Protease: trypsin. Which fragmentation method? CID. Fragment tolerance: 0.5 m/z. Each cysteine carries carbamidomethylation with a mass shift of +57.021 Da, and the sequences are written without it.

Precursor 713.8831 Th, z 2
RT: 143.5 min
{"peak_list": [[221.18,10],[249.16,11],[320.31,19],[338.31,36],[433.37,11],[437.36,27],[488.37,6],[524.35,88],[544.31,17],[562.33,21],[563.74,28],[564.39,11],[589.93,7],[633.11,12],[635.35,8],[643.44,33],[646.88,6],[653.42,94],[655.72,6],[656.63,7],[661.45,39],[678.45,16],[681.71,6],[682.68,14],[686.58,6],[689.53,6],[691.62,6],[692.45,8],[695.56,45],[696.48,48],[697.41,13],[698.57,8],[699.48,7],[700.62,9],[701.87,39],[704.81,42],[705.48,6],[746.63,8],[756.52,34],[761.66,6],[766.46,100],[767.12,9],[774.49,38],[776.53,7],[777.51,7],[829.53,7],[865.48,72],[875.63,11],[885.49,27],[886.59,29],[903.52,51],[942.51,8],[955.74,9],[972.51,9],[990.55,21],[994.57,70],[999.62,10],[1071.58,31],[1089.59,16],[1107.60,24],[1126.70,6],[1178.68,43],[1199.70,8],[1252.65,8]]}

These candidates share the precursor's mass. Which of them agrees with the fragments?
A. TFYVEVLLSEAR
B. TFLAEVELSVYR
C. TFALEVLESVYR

Selected: C, TFALEVLESVYR. Number of matched b and y ions: 4 for A, 16 for B and 20 for C.

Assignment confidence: confident
Labelled peaks: 221.18: a2; 249.16: b2; 320.31: b3 or y2-H2O; 338.31: y2; 433.37: b4; 437.36: y3; 524.35: y4; 544.31: b5-H2O; 562.33: b5; 589.93: y10++; 635.35: y5-H2O; 643.44: b6-H2O; 653.42: y5; 661.45: b6; 704.81: parent-H2O++; 756.52: b7-H2O; 766.46: y6; 774.49: b7; 865.48: y7; 885.49: b8-H2O; 903.52: b8; 972.51: b9-H2O; 990.55: b9; 994.57: y8; 1071.58: b10-H2O; 1089.59: b10; 1107.60: y9; 1178.68: y10; 1252.65: b11